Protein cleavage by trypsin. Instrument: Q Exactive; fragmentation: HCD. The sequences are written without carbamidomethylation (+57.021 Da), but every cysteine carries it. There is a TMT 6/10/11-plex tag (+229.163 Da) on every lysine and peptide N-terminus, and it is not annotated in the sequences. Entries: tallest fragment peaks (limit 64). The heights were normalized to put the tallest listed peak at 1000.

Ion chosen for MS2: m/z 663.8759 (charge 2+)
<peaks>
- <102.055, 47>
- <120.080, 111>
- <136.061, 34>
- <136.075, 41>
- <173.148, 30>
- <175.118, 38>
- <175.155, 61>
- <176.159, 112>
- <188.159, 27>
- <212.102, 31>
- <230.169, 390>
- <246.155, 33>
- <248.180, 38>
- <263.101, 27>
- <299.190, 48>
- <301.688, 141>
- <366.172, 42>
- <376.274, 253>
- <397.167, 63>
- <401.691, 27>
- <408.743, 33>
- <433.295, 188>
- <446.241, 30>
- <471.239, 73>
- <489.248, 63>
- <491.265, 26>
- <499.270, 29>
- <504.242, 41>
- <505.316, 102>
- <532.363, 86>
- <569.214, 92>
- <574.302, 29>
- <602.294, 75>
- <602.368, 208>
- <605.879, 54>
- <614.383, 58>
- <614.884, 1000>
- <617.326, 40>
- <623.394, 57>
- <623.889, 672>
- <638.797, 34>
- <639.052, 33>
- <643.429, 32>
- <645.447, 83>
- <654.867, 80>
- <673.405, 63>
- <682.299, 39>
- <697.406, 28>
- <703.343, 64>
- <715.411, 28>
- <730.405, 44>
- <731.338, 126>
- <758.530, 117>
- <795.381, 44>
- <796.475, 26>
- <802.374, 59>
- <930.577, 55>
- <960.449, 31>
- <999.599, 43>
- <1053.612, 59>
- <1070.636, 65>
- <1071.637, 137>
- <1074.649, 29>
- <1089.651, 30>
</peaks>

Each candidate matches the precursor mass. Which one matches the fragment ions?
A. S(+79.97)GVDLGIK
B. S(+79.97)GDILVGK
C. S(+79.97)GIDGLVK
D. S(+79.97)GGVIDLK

The answer is B. Matched b and y ions per candidate: 3 for A, 10 for B, 5 for C and 3 for D.

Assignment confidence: high, 99%
Marked peaks: precursor-H3PO4(2+) (614.884) | whole tag (230.169) | y1 (376.274) | y2 (433.295) | y5 (758.530) | b3 (569.214) | y3 (532.363) | y4 (645.447) | precursor-H2O(2+) (654.867) | b3-H3PO4 (471.239) | b1 (397.167) | y7 (930.577) | b5 (795.381) | b4 (682.299) | b5-H3PO4 (697.406) | b6-H3PO4 (796.475)